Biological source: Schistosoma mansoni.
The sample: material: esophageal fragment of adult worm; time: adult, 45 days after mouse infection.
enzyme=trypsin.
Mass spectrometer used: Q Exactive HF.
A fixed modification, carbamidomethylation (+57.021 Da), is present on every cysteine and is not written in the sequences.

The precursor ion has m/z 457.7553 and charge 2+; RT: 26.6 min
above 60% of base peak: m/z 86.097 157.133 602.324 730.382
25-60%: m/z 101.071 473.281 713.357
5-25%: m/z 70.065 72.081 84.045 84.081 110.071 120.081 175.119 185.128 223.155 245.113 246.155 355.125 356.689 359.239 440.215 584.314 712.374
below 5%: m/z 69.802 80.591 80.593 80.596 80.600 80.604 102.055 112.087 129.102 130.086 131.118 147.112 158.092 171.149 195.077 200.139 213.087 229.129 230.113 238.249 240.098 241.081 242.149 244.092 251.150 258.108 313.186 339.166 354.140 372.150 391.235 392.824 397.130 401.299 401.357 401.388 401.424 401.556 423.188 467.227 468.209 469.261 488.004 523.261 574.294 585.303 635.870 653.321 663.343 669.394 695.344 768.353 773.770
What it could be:
1) ALQENIAR - 0.99
Modifications: none
Precursor error: -2.3 ppm
Matched intensity: 78%
Backbone bonds with an ion: 6 of 7
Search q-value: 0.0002
Neutral mass: 913.496 Da
Order not fixed by the main ion series: A1-L2
Assignments: 84.045 -> imm(E-H2O), 86.097 -> imm(L/I), 101.071 -> imm(Q), 102.055 -> imm(E), 112.087 -> imm(R-NH3), 157.133 -> a2, 158.092 -> y1-NH3, 175.119 -> y1, 185.128 -> b2, 229.129 -> y2-NH3, 230.113 -> internal QE-CO, 240.098 -> internal QE-H2O, 242.149 -> internal LQ, 244.092 -> internal EN, 246.155 -> y2, 258.108 -> internal QE, 313.186 -> b3, 354.140 -> internal QEN-H2O, 356.689 -> y6-H2O++, 359.239 -> y3, 372.150 -> internal QEN, 473.281 -> y4, 584.314 -> y5-H2O, 585.303 -> y5-NH3, 602.324 -> y5, 712.374 -> y6-H2O, 713.357 -> y6-NH3, 730.382 -> y6